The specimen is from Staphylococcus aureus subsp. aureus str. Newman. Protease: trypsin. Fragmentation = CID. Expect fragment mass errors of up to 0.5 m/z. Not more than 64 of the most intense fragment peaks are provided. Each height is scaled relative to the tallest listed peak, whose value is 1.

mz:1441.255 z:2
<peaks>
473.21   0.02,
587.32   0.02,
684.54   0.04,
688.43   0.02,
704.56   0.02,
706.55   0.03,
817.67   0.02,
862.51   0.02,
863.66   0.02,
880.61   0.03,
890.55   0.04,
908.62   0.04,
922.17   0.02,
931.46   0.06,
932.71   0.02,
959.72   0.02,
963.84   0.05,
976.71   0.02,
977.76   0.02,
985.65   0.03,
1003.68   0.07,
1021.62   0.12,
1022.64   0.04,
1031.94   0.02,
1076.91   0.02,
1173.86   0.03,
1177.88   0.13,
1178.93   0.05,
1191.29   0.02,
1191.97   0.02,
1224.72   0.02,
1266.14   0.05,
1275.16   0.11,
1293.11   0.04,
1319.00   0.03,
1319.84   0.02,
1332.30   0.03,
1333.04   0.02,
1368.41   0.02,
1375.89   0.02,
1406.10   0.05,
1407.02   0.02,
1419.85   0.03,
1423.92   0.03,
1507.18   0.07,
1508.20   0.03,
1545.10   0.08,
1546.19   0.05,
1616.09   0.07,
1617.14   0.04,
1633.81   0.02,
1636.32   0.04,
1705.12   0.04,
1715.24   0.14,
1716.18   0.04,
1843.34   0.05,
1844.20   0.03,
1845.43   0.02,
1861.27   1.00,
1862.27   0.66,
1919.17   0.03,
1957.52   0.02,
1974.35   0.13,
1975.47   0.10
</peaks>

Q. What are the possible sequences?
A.
1. AFDTTGEWLPQETLDTIKEYLIAVK	90%

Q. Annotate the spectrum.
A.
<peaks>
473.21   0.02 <n/a>,
587.32   0.02 <n/a>,
684.54   0.04 <n/a>,
688.43   0.02 <n/a>,
704.56   0.02 <b7-H2O+>,
706.55   0.03 <y6+>,
817.67   0.02 <y7-H2O+>,
862.51   0.02 <n/a>,
863.66   0.02 <n/a>,
880.61   0.03 <a8+>,
890.55   0.04 <b8-H2O+>,
908.62   0.04 <b8+>,
922.17   0.02 <n/a>,
931.46   0.06 <y16++>,
932.71   0.02 <n/a>,
959.72   0.02 <n/a>,
963.84   0.05 <y8+>,
976.71   0.02 <n/a>,
977.76   0.02 <n/a>,
985.65   0.03 <n/a>,
1003.68   0.07 <b9-H2O+>,
1021.62   0.12 <b9+>,
1022.64   0.04 <b9+ iso1>,
1031.94   0.02 <n/a>,
1076.91   0.02 <y9+>,
1173.86   0.03 <y20++>,
1177.88   0.13 <y10+>,
1178.93   0.05 <y10+ iso1>,
1191.29   0.02 <n/a>,
1191.97   0.02 <n/a>,
1224.72   0.02 <n/a>,
1266.14   0.05 <n/a>,
1275.16   0.11 <y22++>,
1293.11   0.04 <y11+>,
1319.00   0.03 <n/a>,
1319.84   0.02 <n/a>,
1332.30   0.03 <n/a>,
1333.04   0.02 <n/a>,
1368.41   0.02 <n/a>,
1375.89   0.02 <b12+>,
1406.10   0.05 <n/a>,
1407.02   0.02 <n/a>,
1419.85   0.03 <n/a>,
1423.92   0.03 <n/a>,
1507.18   0.07 <y13+>,
1508.20   0.03 <y13+ iso1>,
1545.10   0.08 <n/a>,
1546.19   0.05 <n/a>,
1616.09   0.07 <n/a>,
1617.14   0.04 <n/a>,
1633.81   0.02 <n/a>,
1636.32   0.04 <y14+>,
1705.12   0.04 <b15+>,
1715.24   0.14 <n/a>,
1716.18   0.04 <n/a>,
1843.34   0.05 <y16-H2O+>,
1844.20   0.03 <n/a>,
1845.43   0.02 <n/a>,
1861.27   1.00 <y16+>,
1862.27   0.66 <y16+ iso1>,
1919.17   0.03 <b17+>,
1957.52   0.02 <n/a>,
1974.35   0.13 <y17+>,
1975.47   0.10 <y17+ iso1>
</peaks>

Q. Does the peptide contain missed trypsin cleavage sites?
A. 1, after K18.

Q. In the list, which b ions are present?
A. b8, b9, b12, b15 and b17.

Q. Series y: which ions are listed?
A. y6, y8, y9, y10, y11, y13, y14, y16, y17, y20 and y22.